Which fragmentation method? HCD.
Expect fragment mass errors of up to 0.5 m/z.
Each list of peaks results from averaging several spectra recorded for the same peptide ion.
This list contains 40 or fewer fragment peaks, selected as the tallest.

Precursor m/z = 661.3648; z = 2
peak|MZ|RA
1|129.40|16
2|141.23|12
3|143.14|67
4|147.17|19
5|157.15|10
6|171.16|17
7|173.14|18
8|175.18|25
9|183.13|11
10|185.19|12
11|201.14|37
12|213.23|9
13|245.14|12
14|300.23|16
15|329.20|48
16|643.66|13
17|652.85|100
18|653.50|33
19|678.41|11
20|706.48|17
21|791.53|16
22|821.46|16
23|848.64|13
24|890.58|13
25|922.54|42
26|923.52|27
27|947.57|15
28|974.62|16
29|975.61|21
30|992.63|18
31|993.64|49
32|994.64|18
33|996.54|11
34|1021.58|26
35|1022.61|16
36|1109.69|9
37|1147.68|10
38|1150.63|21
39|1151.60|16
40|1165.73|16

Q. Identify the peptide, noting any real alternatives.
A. RGDSVYLVGLSR 0.99

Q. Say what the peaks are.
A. y1-H2O 157.15, y1 175.18, y2-NH3 245.14, b3 329.20, b6 678.41, b7 791.53, b8 890.58, b9 947.57, y9-H2O 975.61, y9 993.64, y9 isotope 994.64, b11 1147.68, y11 1165.73

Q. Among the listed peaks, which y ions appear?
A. y1, y9 and y11.

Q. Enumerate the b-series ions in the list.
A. b3, b6, b7, b8, b9 and b11.